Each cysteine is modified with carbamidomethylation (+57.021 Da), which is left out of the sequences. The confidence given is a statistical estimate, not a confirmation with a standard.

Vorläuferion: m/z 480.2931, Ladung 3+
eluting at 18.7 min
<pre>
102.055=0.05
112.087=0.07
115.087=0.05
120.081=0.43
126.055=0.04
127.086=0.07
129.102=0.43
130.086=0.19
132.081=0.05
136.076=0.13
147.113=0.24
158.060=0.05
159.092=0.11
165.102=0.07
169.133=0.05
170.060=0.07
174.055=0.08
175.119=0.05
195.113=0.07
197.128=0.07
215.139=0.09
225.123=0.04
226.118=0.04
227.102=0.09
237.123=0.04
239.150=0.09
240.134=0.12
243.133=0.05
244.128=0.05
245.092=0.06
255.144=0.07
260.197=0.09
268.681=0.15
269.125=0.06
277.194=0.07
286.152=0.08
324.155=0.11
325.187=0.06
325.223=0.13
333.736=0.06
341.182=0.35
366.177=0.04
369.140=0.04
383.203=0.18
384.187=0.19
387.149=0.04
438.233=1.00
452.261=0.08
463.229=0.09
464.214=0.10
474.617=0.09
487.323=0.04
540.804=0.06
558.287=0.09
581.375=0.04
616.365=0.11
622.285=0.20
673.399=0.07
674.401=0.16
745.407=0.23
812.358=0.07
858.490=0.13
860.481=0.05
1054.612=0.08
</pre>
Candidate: KQKPVLEEQVIK
ID confidence: confident, 99%
Precursor mass error: +1.4 ppm
Matched intensity: 35%
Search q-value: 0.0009
Protein: Kinectin (KTN1, Q86UP2)
Species: Homo sapiens
Order not shown by the fragments: K1-K3, P4-V5
Identified fragments: b2-H2O++ 120.081, y1-H2O 129.102, y1 147.113, y6 745.407, y1-NH3 130.086, y7 858.490, KPV internal 325.223, b2-NH3 240.134, y5 616.365, prec-NH3+++ 474.617, y2 260.197, b2-H2O 239.150, y9 1054.612, b9++ 540.804, E immonium 102.055, EEQ-H2O internal 369.140, b5 581.375, EEQ internal 387.149, y4 487.323

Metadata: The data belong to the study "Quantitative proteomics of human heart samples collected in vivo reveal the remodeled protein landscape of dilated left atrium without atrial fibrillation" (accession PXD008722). Sample species: Homo sapiens. Conditions of this sample: material: right atrium biopsy; clinical group: mitral valve regurgitation; fraction: 1. Digested with trypsin. Instrument: Q Exactive; fragmentation: HCD.